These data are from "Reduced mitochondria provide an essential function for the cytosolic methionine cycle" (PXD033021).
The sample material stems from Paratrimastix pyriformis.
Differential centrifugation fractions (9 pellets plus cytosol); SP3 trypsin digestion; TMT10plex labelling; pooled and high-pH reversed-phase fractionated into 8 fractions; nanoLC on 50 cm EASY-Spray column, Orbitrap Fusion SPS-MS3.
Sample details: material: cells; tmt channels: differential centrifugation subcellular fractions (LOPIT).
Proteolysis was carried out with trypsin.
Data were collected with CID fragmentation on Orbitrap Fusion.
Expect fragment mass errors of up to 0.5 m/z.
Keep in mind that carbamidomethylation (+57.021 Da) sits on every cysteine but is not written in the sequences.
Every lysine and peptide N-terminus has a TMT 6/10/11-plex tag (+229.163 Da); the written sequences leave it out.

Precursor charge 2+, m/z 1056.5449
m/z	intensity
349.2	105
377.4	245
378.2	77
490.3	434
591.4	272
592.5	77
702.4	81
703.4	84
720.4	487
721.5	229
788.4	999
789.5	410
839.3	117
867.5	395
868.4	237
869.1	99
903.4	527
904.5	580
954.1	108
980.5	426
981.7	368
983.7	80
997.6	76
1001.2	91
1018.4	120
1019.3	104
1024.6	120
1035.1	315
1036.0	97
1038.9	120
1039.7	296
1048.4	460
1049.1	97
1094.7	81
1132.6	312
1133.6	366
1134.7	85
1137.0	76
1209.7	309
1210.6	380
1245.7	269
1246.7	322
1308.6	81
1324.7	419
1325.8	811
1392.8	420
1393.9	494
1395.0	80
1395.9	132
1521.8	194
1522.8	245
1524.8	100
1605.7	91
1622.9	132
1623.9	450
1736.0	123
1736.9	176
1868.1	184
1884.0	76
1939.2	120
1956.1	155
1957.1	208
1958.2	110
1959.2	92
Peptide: FLTEFINDDAQITEAR (99%)
Modified residues: only the fixed ones; Theoretical neutral mass: 2111.0738 Da; Intensity explained: 52%; Cleavages seen: 9 of 15; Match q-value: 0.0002; From protein: Epsin (PAPYR_635, A0ABQ8UU48); Neutral mass: 2111.075 Da
Fragment matches: 788.4 [y7], 903.4 [y8], 1018.4 [y9], 1132.6 [y10], 1245.7 [y11], 1392.8 [y12], 1521.8 [y13], 1622.9 [y14], 1736.0 [y15], 377.4 [b1], 490.3 [b2], 591.4 [b3], 720.4 [b4], 867.5 [b5], 980.5 [b6], 1094.7 [b7], 1209.7 [b8], 1324.7 [b9], 1605.7 [y14-NH3], 702.4 [b4-H2O], 703.4 [b4-NH3], 349.2 [a1], 1048.4 [prec-NH3^2], 378.2 [b1+i], 592.5 [b3+i], 721.5 [b4+i], 789.5 [y7+i], 868.4 [b5+i]